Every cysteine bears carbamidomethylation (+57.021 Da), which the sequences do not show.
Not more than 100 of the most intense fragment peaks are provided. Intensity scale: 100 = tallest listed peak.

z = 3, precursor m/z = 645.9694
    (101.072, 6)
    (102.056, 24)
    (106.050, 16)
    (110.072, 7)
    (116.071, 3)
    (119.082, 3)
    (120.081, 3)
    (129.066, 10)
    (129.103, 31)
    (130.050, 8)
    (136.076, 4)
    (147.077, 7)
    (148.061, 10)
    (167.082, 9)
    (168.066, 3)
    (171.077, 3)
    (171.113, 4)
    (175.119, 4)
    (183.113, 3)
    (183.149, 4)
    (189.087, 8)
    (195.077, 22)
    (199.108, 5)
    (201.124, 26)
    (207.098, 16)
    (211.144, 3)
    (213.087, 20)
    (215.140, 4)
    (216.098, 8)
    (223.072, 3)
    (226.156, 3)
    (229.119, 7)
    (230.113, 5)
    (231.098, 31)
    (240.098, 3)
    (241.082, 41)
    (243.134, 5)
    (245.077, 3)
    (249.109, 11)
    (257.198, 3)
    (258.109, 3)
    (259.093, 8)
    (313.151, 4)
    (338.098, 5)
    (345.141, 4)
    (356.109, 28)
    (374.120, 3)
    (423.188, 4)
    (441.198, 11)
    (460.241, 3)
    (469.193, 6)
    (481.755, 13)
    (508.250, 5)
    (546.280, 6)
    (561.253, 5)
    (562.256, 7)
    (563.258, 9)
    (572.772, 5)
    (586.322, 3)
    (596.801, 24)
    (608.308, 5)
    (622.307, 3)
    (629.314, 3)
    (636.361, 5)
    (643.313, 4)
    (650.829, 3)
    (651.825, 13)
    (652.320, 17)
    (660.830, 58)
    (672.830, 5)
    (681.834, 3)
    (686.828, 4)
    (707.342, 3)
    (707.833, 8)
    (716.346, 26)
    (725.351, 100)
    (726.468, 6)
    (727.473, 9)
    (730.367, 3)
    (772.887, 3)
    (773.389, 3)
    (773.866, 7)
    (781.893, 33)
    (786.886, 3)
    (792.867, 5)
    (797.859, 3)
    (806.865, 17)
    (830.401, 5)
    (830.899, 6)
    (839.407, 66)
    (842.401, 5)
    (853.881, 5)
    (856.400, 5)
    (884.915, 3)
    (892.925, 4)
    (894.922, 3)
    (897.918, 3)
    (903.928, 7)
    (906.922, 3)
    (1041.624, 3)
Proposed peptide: EEDLEQTESRRQEVTS, high
Theoretical neutral mass: 1934.8817 Da
Precursor error: +2.4 ppm
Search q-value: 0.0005
Precursor neutral mass: 1934.886 Da
Termini: one end was not made by the enzyme
Stretches of unproven order: S9-V14
Assigned peaks:
  106.05 y1 +S
  207.10 y2 +T
  481.76 y8++
  546.28 y9++ +E
  596.80 y10++ +T
  660.83 y11++ +Q
  725.35 y12++ +E
  781.89 y13++ +L
  839.41 y14++ +D
  903.93 y15++ +E
  259.09 b2 +EE
  374.12 b3 +D
  189.09 y2-H2O
  651.83 y11-H2O++
  652.32 y11-NH3++
  716.35 y12-H2O++
  772.89 y13-H2O++
  830.40 y14-H2O++
  830.90 y14-NH3++
  894.92 y15-H2O++
  241.08 b2-H2O
  356.11 b3-H2O
  469.19 b4-H2O
  806.87 b13-H2O++
  856.40 b14-H2O++
  906.92 b15-H2O++
  102.06 a1
  231.10 a2
  183.11 int(VT-H2O)
  201.12 int(VT)
  215.14 int(LE-CO)
  229.12 int(DL)
  230.11 int(QT)
  240.10 int(EQ-H2O)
  243.13 int(LE)
  245.08 int(ED)
  258.11 int(EQ)
  101.07 Q immonium
  773.39 y13-H2O++ iso1

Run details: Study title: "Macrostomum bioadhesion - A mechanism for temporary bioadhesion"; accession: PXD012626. The sample comes from Macrostomum lignano. Experimental condition: strain: DV1; material: tail tissue; extract: deglycosylated. Protein digestion was performed with Lys-N. Measured on Q Exactive (HCD).